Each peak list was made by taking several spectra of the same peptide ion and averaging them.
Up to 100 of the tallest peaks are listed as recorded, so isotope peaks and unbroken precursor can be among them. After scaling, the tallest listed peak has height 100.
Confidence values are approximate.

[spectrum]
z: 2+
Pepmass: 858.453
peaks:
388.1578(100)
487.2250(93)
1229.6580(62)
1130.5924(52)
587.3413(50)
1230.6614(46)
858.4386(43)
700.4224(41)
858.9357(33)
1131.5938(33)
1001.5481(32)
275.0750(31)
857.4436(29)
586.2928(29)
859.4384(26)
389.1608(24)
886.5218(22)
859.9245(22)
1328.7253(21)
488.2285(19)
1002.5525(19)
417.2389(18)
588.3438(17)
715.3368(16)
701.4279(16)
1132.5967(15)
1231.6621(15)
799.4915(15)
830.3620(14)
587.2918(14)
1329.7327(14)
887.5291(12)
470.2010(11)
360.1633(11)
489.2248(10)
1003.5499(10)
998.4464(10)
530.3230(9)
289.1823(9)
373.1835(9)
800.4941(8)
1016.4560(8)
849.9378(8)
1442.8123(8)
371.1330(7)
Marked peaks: 289.1823 = y3; 417.2389 = y4; 530.3230 = y5; 587.3413 = y6; 700.4224 = y7; 799.4915 = y8; 886.5218 = y9; 1001.5481 = y10; 1130.5924 = y11; 1229.6580 = y12; 1328.7253 = y13; 275.0750 = b2; 388.1578 = b3; 487.2250 = b4; 586.2928 = b5; 715.3368 = b6; 830.3620 = b7; 1016.4560 = b9; 371.1330 = b3-NH3; 470.2010 = b4-NH3; 998.4464 = b9-H2O; 360.1633 = a3; 849.9378 = prec-NH3++; 858.4386 = prec++; 373.1835 = internal C(+57.02)LV; 389.1608 = b3 isotope; 488.2285 = b4 isotope; 489.2248 = b4 2nd isotope; 587.2918 = b5 isotope; 588.3438 = y6 isotope; 701.4279 = y7 isotope; 800.4941 = y8 isotope; 858.9357 = prec++ isotope; 859.4384 = prec++ 2nd isotope; 887.5291 = y9 isotope; 1002.5525 = y10 isotope; 1003.5499 = y10 2nd isotope; 1131.5938 = y11 isotope; 1132.5967 = y11 2nd isotope; 1230.6614 = y12 isotope; 1231.6621 = y12 2nd isotope; 1329.7327 = y13 isotope
ID: NC(+57.02)LVVEDSVIGLQAAK, near certain
Mods: carbamidomethylation on C2
Chemical formula: C73H126N20O25S
Monoisotopic mass: 1714.8924 Da
Cleavages seen: 12 of 15
Order not fixed by the main ion series: N1-C2, A14-K16

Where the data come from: Sample from Zea mays. Fragmentation: CID.